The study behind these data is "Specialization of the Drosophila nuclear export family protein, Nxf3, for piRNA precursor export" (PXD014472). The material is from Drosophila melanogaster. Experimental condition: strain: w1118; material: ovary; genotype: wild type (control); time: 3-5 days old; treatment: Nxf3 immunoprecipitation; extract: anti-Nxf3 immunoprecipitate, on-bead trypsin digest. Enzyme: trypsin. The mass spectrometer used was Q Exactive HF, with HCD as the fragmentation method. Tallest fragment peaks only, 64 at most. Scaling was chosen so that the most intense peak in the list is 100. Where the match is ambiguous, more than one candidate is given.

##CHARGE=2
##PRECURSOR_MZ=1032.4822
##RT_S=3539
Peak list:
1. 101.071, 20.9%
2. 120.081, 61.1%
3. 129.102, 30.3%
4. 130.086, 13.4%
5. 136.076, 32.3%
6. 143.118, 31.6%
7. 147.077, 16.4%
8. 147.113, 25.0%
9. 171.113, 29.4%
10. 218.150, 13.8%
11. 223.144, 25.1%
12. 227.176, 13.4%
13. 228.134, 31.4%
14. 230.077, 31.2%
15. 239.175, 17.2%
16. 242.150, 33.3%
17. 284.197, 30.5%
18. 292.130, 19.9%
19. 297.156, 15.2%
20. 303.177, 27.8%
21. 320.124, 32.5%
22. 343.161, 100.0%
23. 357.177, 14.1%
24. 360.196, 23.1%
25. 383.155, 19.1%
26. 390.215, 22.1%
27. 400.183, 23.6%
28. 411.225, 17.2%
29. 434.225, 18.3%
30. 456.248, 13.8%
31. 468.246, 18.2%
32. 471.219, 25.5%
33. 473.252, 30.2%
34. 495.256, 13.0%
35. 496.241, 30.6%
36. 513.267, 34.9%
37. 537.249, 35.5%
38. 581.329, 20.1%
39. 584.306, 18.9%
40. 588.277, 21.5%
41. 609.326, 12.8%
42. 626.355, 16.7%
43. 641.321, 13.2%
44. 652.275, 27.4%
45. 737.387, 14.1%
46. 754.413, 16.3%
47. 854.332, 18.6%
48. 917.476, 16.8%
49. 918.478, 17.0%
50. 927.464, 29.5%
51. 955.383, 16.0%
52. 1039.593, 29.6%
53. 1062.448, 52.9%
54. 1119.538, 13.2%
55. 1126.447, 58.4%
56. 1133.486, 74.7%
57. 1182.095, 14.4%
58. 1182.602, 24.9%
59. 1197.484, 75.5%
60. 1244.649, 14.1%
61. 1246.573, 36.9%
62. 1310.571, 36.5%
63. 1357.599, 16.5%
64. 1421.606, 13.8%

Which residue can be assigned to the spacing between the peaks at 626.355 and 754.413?
The spacing of 128.058 matches glutamine (Q), whose residue mass is 128.059.

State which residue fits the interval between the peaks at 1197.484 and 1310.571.
The two peaks differ by 113.087; this matches leucine or isoleucine (L/I), residue mass 113.084.

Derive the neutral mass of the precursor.
2062.950 Da; that is (m/z − 1.00728) times 2.

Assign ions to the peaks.
147.113	y1
390.215	y3
537.249	y4
652.275	y5
854.332	y7
955.383	y8
1126.447	y10
1197.484	y11
1310.571	y12
171.113	b2
284.197	b3
513.267	b5
626.355	b6
754.413	b7
129.102	y1-H2O
130.086	y1-NH3
473.252	y4-CH4SO
588.277	y5-CH4SO
1062.448	y10-CH4SO
1133.486	y11-CH4SO
1246.573	y12-CH4SO
1421.606	y13-NH3
495.256	b5-H2O
496.241	b5-NH3
609.326	b6-NH3
737.387	b7-NH3
143.118	a2
242.150	int(IAG)
343.161	int(IND)
357.177	int(DLQ)
456.248	int(IIND)
471.219	int(NDLQ)
101.071	Q immonium

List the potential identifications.
GIINDLQIAGNTSDDM[Oxidation]GWK
Confidence: highly likely, 90%

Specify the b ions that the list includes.
b2, b3, b5, b6 and b7.

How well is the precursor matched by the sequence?
The theoretical value, m/z 1032.4888, yields a relative error of -6.4 ppm.

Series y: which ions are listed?
y1, y3, y4, y5, y7, y8, y10, y11 and y12.

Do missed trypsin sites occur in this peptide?
Missed cleavages: none.